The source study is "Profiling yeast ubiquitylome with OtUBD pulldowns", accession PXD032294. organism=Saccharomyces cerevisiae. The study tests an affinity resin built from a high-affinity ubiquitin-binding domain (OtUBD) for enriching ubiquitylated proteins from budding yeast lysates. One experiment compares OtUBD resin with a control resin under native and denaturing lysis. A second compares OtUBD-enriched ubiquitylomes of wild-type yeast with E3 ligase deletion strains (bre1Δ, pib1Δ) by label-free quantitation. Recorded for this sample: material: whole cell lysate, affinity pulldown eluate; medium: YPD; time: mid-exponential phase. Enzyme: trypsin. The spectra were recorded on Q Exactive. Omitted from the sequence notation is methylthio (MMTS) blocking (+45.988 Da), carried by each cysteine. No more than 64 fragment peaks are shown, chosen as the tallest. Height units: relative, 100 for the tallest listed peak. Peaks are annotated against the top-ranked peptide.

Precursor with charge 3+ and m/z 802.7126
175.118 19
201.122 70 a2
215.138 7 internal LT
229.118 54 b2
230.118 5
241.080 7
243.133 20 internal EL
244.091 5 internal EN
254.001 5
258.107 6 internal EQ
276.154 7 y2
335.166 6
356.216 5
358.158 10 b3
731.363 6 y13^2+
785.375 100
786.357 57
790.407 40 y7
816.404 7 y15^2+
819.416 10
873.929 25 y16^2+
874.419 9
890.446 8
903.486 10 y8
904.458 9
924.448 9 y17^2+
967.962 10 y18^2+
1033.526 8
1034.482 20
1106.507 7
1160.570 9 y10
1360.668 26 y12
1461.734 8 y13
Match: VEENSTN(+0.98)GLTAEQELGSNKQEK (98%)
Modifications: deamidation on N7
Elemental formula: C97H160N28O43
Calculated monoisotopic mass: 2405.1194 Da
Explained intensity: 54%
Bonds covered: 12 of 21
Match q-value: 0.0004
Residues the ladder does not order: V1-E2, G8-L9, A11-E12, Q13-E14, G16-Q20, E21-K22